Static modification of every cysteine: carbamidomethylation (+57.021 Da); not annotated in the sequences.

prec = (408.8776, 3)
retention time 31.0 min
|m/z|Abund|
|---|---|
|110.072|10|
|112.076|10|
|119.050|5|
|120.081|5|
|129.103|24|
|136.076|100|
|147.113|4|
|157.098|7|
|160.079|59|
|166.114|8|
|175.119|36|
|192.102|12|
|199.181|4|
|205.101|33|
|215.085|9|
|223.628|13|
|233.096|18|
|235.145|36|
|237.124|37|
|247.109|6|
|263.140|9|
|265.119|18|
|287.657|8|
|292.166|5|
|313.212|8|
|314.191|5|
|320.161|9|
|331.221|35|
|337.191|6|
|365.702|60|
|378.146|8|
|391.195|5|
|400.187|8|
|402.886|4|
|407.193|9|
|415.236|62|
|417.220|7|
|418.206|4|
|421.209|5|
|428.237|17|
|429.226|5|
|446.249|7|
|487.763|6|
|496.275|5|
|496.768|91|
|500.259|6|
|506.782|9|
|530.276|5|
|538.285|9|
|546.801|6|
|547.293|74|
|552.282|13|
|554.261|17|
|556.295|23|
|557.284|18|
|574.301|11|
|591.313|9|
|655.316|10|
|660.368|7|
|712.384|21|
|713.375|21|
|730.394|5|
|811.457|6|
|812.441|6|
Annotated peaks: 175.119 (y1 +R), 331.221 (y2 +R), 166.114 (y2 2+), 446.249 (y3 +N[+0.9840]), 223.628 (y3 2+), 574.301 (y5 +GA), 287.657 (y5 2+), 337.191 (y6 2+ +V), 730.394 (y7 +G), 365.702 (y7 2+), 415.236 (y8 2+ +V), 496.768 (y9 2+ +Y), 547.293 (y10 2+ +T), 233.096 (b2 +MT), 313.212 (y2-H2O), 314.191 (y2-NH3), 428.237 (y3-H2O), 500.259 (y4-NH3), 557.284 (y5-NH3), 713.375 (y7-NH3), 812.441 (y8-NH3), 538.285 (y10-H2O 2+), 215.085 (b2-H2O), 378.146 (b3-H2O), 205.101 (a2), 129.103 (internal VG-CO), 157.098 (internal VG), 235.145 (internal YV-CO), 237.124 (internal TY-CO), 247.109 (internal TY-H2O), 263.140 (internal YV), 265.119 (internal TY), 320.161 (internal YVG), 421.209 (internal TYVG), 136.076 (immonium Y)
Putative peptide: MTYVGVGAN[+0.9840]RR
Chance of being right: 99%
Close rivals: none in contention
Modified residues: deamidation on N9
Precursor mass error: +2.3 ppm
Explained intensity: 74%
Protein match: Alsin (ALS2, Q96Q42)
Measured neutral mass: 1223.611 Da
Order not fixed by the main ion series: G7-A8

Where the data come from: The origin of the sample is Homo sapiens. Proteolytic enzyme: trypsin. Fragmentation method: HCD.